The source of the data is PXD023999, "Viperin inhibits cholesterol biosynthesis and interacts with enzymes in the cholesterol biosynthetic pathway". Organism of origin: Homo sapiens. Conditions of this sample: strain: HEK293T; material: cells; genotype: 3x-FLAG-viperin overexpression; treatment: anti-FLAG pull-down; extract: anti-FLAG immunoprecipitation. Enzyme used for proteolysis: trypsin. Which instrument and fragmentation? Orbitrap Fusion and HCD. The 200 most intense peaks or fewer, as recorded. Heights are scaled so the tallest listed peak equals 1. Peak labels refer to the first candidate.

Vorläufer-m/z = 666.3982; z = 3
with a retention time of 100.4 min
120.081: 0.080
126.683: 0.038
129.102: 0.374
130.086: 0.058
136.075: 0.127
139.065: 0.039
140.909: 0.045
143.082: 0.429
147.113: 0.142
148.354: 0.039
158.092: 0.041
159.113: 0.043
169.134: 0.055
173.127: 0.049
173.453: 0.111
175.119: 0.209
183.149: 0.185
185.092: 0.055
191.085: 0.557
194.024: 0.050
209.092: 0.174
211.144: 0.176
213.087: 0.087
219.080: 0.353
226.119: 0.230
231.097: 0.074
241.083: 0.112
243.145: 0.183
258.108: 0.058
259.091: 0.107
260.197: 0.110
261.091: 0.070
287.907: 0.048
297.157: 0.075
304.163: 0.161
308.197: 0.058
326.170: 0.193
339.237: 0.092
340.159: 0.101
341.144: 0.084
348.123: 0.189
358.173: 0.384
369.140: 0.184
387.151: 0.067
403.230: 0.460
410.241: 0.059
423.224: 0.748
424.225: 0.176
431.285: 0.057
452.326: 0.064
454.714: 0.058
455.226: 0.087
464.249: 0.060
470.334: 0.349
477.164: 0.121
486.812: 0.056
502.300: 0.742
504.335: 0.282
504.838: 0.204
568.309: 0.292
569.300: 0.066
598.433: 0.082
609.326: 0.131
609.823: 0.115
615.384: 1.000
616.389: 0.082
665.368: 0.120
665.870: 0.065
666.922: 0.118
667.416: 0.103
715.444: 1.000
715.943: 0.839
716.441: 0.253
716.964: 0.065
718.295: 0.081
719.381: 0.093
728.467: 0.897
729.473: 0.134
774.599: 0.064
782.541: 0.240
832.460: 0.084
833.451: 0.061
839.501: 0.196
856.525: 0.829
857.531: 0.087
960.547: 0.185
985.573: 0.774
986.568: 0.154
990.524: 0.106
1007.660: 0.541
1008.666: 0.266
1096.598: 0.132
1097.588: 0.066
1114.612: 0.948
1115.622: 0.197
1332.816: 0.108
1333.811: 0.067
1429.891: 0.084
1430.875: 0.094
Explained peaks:
129.102  y1-18
130.086  y1-17
147.113  y1
226.119  b2-17
243.145  b2
260.197  y2
297.157  internal PQA
308.197  internal PLP
326.170  internal DPL
339.237  internal IKP
340.159  b3-18
341.144  b3-17
358.173  b3
410.241  internal PQAI
423.224  internal DPLP
424.225  internal DPLP 13C
452.326  y4-18
455.226  b4
470.334  y4
504.335  y9^2
504.838  y9^2 13C
568.309  b5
598.433  y5
715.444  y13^2
715.943  y13^2 13C
716.441  y13^2 13C2
990.524  b9
1007.660  y9
1008.666  y9 13C
1332.816  y12
1333.811  y12 13C
1429.891  y13
Candidates:
1. NKDPLPPLDPQAIKPILK, 99%
Monoisotopic mass: 1996.1721 Da | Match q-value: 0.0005 | From protein: Stalled ribosome sensor GCN1 (GCN1, Q92616) | Protein positions: 2578-2595 | Observed mass: 1996.173 Da | Specificity: one end was not made by the enzyme